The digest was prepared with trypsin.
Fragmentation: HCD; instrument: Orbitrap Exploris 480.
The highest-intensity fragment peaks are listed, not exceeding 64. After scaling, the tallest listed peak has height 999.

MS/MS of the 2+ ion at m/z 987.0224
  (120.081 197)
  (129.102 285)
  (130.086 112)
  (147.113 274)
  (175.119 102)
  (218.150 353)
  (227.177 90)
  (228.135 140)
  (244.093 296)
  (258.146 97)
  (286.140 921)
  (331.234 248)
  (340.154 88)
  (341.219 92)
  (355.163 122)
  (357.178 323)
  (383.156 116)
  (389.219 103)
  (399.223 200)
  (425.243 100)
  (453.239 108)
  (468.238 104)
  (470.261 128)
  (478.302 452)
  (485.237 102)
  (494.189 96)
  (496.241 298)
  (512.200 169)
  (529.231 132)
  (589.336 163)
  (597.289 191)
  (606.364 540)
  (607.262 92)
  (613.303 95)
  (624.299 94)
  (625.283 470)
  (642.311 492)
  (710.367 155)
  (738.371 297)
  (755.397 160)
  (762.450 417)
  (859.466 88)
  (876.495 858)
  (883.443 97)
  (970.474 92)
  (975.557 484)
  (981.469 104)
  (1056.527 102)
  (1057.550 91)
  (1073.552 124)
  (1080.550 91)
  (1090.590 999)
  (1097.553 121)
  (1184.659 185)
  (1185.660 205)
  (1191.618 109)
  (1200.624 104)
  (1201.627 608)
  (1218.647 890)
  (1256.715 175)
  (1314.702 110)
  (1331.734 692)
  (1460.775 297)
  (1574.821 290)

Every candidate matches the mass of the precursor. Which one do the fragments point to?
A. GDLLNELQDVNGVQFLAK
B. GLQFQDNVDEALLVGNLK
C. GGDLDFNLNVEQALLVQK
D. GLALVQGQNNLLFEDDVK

A.

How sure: high, 99%
Explained peaks: 120.081: imm(F), 129.102: y1-H2O, 130.086: y1-NH3, 147.113: y1, 218.150: y2, 227.177: internal LL, 228.135: internal LN, 244.093: internal NE, 258.146: a3, 286.140: b3, 331.234: y3, 341.219: internal LLN, 357.178: internal LNE, 389.219: internal QFL, 399.223: b4, 470.261: internal LLNE, 478.302: y4, 485.237: internal NELQ, 496.241: b5-NH3, 589.336: y5-NH3, 606.364: y5, 624.299: b6-H2O, 625.283: b6-NH3, 642.311: b6, 738.371: b7-NH3, 755.397: b7, 762.450: y7, 859.466: y8-NH3, 876.495: y8, 975.557: y9, 1090.590: y10, 1097.553: b10, 1201.627: y11-NH3, 1218.647: y11, 1314.702: y12-NH3, 1331.734: y12, 1460.775: y13, 1574.821: y14